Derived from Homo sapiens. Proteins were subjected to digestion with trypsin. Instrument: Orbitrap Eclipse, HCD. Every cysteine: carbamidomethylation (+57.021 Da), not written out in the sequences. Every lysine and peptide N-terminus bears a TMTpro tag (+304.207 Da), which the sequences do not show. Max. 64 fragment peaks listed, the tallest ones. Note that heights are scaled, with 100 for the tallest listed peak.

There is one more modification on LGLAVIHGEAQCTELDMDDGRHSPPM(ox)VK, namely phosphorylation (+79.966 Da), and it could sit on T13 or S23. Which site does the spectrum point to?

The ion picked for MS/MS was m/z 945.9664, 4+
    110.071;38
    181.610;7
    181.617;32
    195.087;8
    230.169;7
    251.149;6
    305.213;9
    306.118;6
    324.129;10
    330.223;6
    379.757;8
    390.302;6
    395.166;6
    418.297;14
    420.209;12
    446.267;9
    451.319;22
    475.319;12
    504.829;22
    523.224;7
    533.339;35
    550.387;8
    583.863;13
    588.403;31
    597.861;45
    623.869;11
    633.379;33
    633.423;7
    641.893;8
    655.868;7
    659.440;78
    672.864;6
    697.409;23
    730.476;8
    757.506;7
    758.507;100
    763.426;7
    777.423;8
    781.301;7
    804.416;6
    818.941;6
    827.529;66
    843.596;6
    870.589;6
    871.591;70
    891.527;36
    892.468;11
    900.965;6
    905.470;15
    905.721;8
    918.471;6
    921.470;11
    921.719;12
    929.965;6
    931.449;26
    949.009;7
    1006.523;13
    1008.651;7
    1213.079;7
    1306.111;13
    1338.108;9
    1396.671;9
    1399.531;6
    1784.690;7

The position is S23, as in LGLAVIHGEAQCTELDMDDGRHS(ph)PPM(ox)VK. The fragment evidence, b14++ at 892.468, b15++ at 949.009 and b16++ at 1006.523, agrees with S23 but not with T13.

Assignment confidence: 99%
Peak annotations:
y1	451.319
y2	550.387
y5	891.527
y5++	446.267
b1	418.297
b2	475.319
b3	588.403
b4	659.440
b5	758.507
b6	871.591
b7	1008.651
b7++	504.829
b8++	533.339
b9++	597.861
b10++	633.379
b11++	697.409
b12++	777.423
b14++	892.468
b15++	949.009
b16++	1006.523
y3-CH4SO	633.423
y4-CH4SO	730.476
y5-CH4SO	827.529
y9-H3PO4++	655.868
y21-H3PO4++	1338.108
b13-H2O++	818.941
b23-H3PO4++	1396.671
a1	390.302
a6	843.596
precursor-H3PO4++++	921.470
precursor-CH4SO++++	929.965
internal HG	195.087
internal IH	251.149
internal HGE-H2O	306.118
internal HGE	324.129
internal HGEA	395.166
imm(H)	110.071
whole tag	305.213
precursor-H3PO4++++ isotope	921.719